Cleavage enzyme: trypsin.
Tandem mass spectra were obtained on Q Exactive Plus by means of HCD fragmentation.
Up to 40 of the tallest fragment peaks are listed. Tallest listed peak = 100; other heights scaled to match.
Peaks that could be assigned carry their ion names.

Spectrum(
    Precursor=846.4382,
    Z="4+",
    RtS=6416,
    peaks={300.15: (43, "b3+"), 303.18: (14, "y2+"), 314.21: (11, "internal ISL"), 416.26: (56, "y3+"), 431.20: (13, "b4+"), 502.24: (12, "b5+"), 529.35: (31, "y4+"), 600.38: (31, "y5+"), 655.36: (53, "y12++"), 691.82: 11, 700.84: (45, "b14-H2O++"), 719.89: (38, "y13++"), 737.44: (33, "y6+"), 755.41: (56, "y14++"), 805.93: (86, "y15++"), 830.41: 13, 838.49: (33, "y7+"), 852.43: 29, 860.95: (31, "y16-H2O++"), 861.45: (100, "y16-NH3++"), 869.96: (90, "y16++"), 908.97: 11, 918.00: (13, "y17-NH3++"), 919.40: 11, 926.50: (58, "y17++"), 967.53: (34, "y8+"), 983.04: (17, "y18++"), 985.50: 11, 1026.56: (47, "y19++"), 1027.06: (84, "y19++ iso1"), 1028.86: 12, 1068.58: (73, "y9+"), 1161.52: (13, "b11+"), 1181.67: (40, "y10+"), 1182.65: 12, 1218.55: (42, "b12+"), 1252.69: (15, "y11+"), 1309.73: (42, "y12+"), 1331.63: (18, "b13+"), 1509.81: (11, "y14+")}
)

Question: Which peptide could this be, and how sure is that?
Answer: GLEMASKNSQDGISLIQTAEGALTETHAILQR
Assignment confidence: secure